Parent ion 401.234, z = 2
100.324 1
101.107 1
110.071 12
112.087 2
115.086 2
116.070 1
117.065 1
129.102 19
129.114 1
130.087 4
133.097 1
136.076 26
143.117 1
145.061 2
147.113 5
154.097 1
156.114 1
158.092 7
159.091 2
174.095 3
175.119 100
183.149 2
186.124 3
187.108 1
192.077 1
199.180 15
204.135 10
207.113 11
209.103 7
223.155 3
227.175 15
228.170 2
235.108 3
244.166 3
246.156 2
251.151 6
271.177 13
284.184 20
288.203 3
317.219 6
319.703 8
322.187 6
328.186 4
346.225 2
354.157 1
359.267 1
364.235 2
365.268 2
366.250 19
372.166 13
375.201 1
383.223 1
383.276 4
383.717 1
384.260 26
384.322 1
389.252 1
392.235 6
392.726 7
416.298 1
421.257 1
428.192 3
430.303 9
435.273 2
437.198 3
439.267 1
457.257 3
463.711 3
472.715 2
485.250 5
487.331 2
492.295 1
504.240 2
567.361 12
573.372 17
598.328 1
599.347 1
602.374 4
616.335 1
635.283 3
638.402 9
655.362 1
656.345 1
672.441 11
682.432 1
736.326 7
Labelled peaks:
y1 +K: 147.113
y2 +G: 204.135
y3 +I: 317.219
y4 +L: 430.303
y5 +H: 567.361
y5^2: 284.184
y6 +A: 638.402
y6^2: 319.703
b2 +YA: 235.108
b3 +H: 372.166
b4 +L: 485.250
b5 +I: 598.328
b6 +G: 655.362
b6^2: 328.186
y1-H2O: 129.102
y1-NH3: 130.087
y2-H2O: 186.124
y2-NH3: 187.108
b3-H2O: 354.157
a2: 207.113
a4: 457.257
p-H2O^2: 392.235
p-NH3^2: 392.726
internal AHL: 322.187
internal HLI: 364.235
internal HLIG: 421.257
internal AHLI: 435.273
immonium K: 101.107
immonium H: 110.071
immonium Y: 136.076
Proposed peptide: YAHLIGK
Reliability: confident, 99%
PTMs: none
Formula: C38H60N10O9
Theoretical neutral mass: 800.4545 Da
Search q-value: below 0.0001
Source protein: Valine--tRNA ligase (valS, B2UMS7)
Protein positions: 239-245
Measured neutral mass: 800.453 Da
Likely also present: SGIAHTMEEAR, 3+, precursor 401.19. Ions: b2 145.061, y1 175.119, y2 246.156, y3 375.201, y4 504.240, y5 635.283, y6 736.326

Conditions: This one is from Akkermansia muciniphila ATCC BAA-835. Enzymatic digestion was performed using trypsin. The mass spectrometer used was Orbitrap Exploris 480, with HCD as the fragmentation method.